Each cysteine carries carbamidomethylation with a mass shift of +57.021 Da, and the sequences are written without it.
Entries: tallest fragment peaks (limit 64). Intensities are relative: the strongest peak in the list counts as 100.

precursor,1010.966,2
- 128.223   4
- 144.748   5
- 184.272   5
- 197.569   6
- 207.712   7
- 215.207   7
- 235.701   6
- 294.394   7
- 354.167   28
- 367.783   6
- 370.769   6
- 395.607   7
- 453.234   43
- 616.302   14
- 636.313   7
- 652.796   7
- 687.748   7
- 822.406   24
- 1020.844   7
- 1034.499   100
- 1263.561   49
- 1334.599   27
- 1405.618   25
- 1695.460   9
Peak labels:
b3	354.167
b4	453.234
b5	616.302
y6	636.313
y8	822.406
y10	1034.499
y13	1263.561
y14	1334.599
y15	1405.618
What it could be:
1. (-17.03)-QLEVYAAGGDPDSVAGEFGR - 90%
Modified residues: cyclisation to pyroglutamate on the N-terminus | Formula: C88H129N23O32 | Explained intensity: 77% | Backbone bonds with an ion: 8 of 19 | Measured neutral mass: 2019.917 Da

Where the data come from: Organisms in this study: Spodoptera frugiperda and Trichoplusia ni. Protease: trypsin. Note that fragments of known charge are reported as if singly charged.